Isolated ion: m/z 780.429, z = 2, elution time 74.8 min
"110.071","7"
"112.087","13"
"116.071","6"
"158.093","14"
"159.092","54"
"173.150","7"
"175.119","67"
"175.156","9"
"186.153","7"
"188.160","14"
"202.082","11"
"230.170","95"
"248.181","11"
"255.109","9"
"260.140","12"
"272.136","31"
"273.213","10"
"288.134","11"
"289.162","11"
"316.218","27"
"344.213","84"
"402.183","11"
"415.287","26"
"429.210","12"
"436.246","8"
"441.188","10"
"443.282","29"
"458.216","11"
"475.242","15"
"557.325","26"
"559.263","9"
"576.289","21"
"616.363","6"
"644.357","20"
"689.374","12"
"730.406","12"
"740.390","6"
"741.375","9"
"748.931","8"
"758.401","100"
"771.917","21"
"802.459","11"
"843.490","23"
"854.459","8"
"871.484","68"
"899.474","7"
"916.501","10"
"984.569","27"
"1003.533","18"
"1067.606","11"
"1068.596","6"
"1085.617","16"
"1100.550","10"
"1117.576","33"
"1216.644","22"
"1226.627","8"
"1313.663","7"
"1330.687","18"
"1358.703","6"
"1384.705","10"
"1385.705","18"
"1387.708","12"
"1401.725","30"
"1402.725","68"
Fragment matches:
| m/z | ion |
|---|---|
| 175.12 | y(1) |
| 289.16 | y(2) |
| 475.24 | y(3) |
| 576.29 | y(4) |
| 689.37 | y(5) |
| 802.46 | y(6) |
| 916.50 | y(7) |
| 1003.53 | y(8) |
| 1117.58 | y(9) |
| 1216.64 | y(10) |
| 344.21 | b(1) |
| 443.28 | b(2) |
| 557.33 | b(3) |
| 644.36 | b(4) |
| 758.40 | b(5) |
| 871.48 | b(6) |
| 984.57 | b(7) |
| 1085.62 | b(8) |
| 158.09 | y(1)-NH3 |
| 272.14 | y(2)-NH3 |
| 458.22 | y(3)-NH3 |
| 559.26 | y(4)-NH3 |
| 899.47 | y(7)-NH3 |
| 1100.55 | y(9)-NH3 |
| 740.39 | b(5)-H2O |
| 741.38 | b(5)-NH3 |
| 854.46 | b(6)-NH3 |
| 1067.61 | b(8)-H2O |
| 1068.60 | b(8)-NH3 |
| 316.22 | a(1) |
| 415.29 | a(2) |
| 616.36 | a(4) |
| 730.41 | a(5) |
| 843.49 | a(6) |
| 771.92 | p-NH3++ |
| 202.08 | internal NS |
| 260.14 | internal TW-CO |
| 288.13 | internal TW |
| 429.21 | internal NSNL |
| 112.09 | imm R-NH3 |
| 159.09 | imm W |
| 230.17 | intact tag |
Best candidate: (tmt)-NVNSNLITWNR
Confidence: near certain, 99%
Mods: a TMT 6/10/11-plex tag on the N-terminus | Bonds covered: 10 of 10 | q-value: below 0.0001 | Protein match: Pachytene checkpoint protein 2 homolog (TRIP13, Q15645) | Organism: Homo sapiens | Order not shown by the fragments: none

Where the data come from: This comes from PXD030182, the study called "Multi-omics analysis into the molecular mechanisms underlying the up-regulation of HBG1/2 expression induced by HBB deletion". Sample species: Homo sapiens. Conditions of this sample: strain: HUDEP2; material: cells; mixed conditions: wild type and HBB knockout. The proteins were cleaved with trypsin. Precursors were fragmented using HCD; instrument: LTQ Orbitrap.